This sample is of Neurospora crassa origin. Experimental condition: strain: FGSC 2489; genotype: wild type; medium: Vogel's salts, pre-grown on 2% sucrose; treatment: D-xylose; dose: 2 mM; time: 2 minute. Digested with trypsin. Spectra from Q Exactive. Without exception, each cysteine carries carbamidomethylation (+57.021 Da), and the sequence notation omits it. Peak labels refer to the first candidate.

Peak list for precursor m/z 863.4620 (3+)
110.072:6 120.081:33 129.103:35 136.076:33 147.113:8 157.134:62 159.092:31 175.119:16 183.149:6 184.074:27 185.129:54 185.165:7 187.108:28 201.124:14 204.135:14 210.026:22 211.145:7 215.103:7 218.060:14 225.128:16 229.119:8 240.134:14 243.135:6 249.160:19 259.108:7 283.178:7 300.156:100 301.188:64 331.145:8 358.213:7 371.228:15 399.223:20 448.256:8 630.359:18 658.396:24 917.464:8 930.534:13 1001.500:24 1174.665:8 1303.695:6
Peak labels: 120.081 -> imm(F); 129.103 -> y1-H2O; 147.113 -> y1; 157.134 -> a2; 159.092 -> imm(W); 183.149 -> int(PL-CO); 185.129 -> b2; 187.108 -> y2-NH3; 201.124 -> int(LS); 204.135 -> y2; 211.145 -> int(PL); 215.103 -> int(DV); 218.060 -> int(GC); 229.119 -> int(ID); 283.178 -> y3-H2O; 300.156 -> b3; 301.188 -> y3; 331.145 -> int(GCI); 358.213 -> int(PLF); 371.228 -> a4; 399.223 -> b4; 448.256 -> y4; 658.396 -> y6; 930.534 -> y9; 1174.665 -> y11; 1303.695 -> y12
Ranked matches:
  AIDVWSVGCILAEMLSGKPLFPGK	0.90
Modifications: only the fixed ones
Precursor mass error: +3.8 ppm
Protein: Mitogen-activated protein kinase (mak-2, V5IKE7)
Position in protein: 203-226
Protein's organism: Neurospora crassa
Precursor neutral mass: 2587.364 Da
Order taken from the database: A1-I2, W5-A12, M14-L15, S16-K18, P19-L20